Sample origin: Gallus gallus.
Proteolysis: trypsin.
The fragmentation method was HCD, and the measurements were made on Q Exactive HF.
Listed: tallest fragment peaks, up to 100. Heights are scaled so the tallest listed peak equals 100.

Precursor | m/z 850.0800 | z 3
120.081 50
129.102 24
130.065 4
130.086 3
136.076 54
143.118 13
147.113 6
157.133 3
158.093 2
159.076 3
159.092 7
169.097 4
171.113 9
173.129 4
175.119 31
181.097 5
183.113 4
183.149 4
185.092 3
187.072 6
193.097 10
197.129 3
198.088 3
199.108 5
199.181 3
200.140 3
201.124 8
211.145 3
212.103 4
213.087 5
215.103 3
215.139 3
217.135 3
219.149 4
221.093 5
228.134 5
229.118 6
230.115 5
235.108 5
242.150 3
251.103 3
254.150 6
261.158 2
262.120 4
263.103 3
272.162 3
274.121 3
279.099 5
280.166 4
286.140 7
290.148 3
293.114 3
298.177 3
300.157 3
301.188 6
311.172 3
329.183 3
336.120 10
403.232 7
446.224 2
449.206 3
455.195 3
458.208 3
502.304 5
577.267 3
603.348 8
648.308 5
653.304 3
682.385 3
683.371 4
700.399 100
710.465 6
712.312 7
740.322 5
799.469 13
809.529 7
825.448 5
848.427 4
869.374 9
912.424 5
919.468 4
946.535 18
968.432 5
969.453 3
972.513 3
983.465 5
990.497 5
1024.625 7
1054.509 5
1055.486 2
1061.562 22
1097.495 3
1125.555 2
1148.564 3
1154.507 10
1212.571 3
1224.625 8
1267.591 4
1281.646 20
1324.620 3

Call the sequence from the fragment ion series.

From precursor m/z 850.0800 and charge 3+, the neutral mass comes to 2547.218 Da.

With water plus a proton (19.018) as the starting point, the y ladder from the C-terminus reads:
y1 175.119: +156.101 = R
y2 290.148: +115.029 = D
y3 403.232: +113.084 = L/I
y4 502.304: +99.072 = V
y5 603.348: +101.044 = T
y6 700.399: +97.051 = P
y7 799.469: +99.070 = V
y8 946.535: +147.066 = F
y9 1061.562: +115.027 = D
y10 1224.625: +163.063 = Y
y11 1281.646: +57.021 = G
The last y ion falls 1266.58 short of MH+, which corresponds to residues left unassigned

b series, read from the N-terminus, beginning at a proton (1.007):
b? 446.224: +445.217 = residues left unassigned
b? 577.267: +131.043 = M
b? 740.322: +163.055 = Y
b? 869.374: +129.052 = E
b? 968.432: +99.058 = V
b? 1154.507: +186.075 = a mass that would fit W, or A + D, or E + G
b? 1267.591: +113.084 = L/I
b? 1324.620: +57.029 = G

Putting the steps together: (445.217 Da)MYEV(186.075 Da)LGYDFVPTVLDR. This is not a full sequence. L = Leu or Ile.

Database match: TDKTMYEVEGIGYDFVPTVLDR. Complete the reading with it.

The gap of 445.217 is TDKT, calculated 445.217.
The gap of 186.075 is EG, calculated 186.064.
Peptide mass: 2547.220 Da (calculated).

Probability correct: 0.99
Labelled peaks:
120.081: imm(F)
136.076: imm(Y)
143.118: int(GI-CO)
158.093: y1-NH3
159.076: int(EG-CO)
171.113: int(GI)
173.129: int(TV-CO)
175.119: y1
181.097: int(PT-H2O)
183.113: int(TV-H2O)
187.072: int(EG)
193.097: int(GY-CO)
197.129: int(VP)
199.108: int(PT)
201.124: int(TV)
215.103: b4-NH3^2
221.093: int(GY)
228.134: int(GIG)
229.118: int(EV)
235.108: int(DF-CO)
251.103: int(YD-CO)
263.103: int(DF)
279.099: int(YD)
280.166: int(VPT-H2O)
286.140: int(VEG)
290.148: y2
293.114: int(YE)
298.177: int(VPT)
300.157: int(EGI)
336.120: int(GYD)
403.232: y3
446.224: b4
449.206: int(IGYD)
502.304: y4
577.267: b5
603.348: y5
682.385: y6-H2O
683.371: y6-NH3
700.399: y6
740.322: b6
799.469: y7
869.374: b7
946.535: y8
968.432: b8
1061.562: y9
1097.495: b9
1154.507: b10
1224.625: y10
1267.591: b11
1281.646: y11
1324.620: b12